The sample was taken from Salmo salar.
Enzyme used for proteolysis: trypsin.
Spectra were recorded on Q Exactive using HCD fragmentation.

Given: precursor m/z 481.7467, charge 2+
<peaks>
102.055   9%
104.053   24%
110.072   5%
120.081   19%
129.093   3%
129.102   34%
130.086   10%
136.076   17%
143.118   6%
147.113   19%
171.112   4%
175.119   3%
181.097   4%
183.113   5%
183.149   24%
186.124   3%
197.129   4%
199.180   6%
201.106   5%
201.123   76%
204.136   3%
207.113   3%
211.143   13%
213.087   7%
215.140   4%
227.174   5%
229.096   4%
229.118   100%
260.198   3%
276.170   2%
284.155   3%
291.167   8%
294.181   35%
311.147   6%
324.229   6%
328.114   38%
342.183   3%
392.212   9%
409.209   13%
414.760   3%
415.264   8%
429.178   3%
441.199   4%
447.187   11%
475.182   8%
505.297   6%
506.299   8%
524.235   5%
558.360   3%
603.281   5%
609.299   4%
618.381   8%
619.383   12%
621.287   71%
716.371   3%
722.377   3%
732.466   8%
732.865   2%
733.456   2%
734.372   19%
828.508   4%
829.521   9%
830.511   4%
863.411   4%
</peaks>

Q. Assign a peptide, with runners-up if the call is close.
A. VEIPDDFK 99%

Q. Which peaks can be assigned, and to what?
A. 229.12 -> b2; 201.12 -> a2; 621.29 -> y5; 328.11 -> internal PDD; 294.18 -> y2; 129.10 -> y1-H2O; 183.15 -> internal IP-CO; 120.08 -> F immonium; 147.11 -> y1; 734.37 -> y6; 409.21 -> y3; 211.14 -> internal IP; 130.09 -> y1-NH3; 102.06 -> E immonium; 475.18 -> internal PDDF; 213.09 -> internal PD; 311.15 -> y5++; 524.24 -> y4; 603.28 -> y5-H2O; 863.41 -> y7; 441.20 -> internal IPDD; 276.17 -> y2-H2O
Probably co-isolated: MPIILTSGK, 2+, precursor 480.28. Ions: 204.14 -> y2; 291.17 -> y3; 342.18 -> b3; 392.21 -> y4; 505.30 -> y5; 618.38 -> y6